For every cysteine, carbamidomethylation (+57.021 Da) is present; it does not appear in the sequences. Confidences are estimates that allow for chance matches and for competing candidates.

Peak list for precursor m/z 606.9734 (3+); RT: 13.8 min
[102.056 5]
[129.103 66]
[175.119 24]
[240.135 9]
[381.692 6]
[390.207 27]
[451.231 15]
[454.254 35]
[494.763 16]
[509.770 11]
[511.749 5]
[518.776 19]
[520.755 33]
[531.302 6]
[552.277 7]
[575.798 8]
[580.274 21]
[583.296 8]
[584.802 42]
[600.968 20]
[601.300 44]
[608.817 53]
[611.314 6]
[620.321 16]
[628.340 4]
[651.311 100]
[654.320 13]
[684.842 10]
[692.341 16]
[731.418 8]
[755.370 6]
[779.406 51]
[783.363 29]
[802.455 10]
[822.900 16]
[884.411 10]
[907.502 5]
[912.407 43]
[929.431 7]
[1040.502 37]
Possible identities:
1. [Gln->pyro-Glu]-QKREEEEKKAEFER, probability 0.99
PTMs: cyclisation to pyroglutamate on the N-terminus | Elemental formula: C77H123N23O28 | Theoretical neutral mass: 1817.8908 Da | Error: +4.2 ppm | Intensity explained: 78% | From protein: Arginine and glutamate-rich protein 1 (ARGLU1, Q9NWB6) | Taxon: Homo sapiens
Annotation: 651.311 [y5], 779.406 [y6], 601.300 [p-NH3+++], 912.407 [b7], 584.802 [b9++], 1040.502 [b8], 454.254 [y7++], 520.755 [b8++], 783.363 [b6], 390.207 [y6++], 175.119 [y1], 580.274 [y4], 600.968 [p-H2O+++], 518.776 [y8++], 620.321 [b10++], 822.900 [b13++], 451.231 [y3], 654.320 [b5], 509.770 [y8-H2O++], 884.411 [a7], 684.842 [b11++], 240.135 [b2], 583.296 [y9++], 575.798 [b9-H2O++], 755.370 [a6], 381.692 [y6-NH3++], 611.314 [b10-H2O++], 511.749 [b8-H2O++], 102.056 [imm. E], 907.502 [y7]

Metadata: Sample origin: Homo sapiens. Experimental condition: strain: SH-SY5Y; material: cells; genotype: tetracycline-inducible TrkA expression, induced; treatment: NGF, unstimulated control (SILAC mix); method: Q Exactive, triple SILAC labelling; extract: TrkA interactome pull-down; silac time points: 0, 5, 10 min. The enzyme used for digestion was trypsin. For these spectra the fragmentation method was HCD.